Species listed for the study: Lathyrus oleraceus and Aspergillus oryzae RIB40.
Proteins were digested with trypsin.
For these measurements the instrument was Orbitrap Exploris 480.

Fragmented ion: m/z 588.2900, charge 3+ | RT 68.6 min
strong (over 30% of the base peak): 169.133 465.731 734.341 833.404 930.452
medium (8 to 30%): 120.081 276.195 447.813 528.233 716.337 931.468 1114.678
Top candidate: WESFALVPVDTDQQK
Confidence: 60%
Observed mass: 1761.848 Da
Ion assignments:
120.08 → immonium F
465.73 → y8^2+
528.23 → int(PVDTD)
716.34 → b6-H2O
734.34 → b6
833.40 → b7
930.45 → y8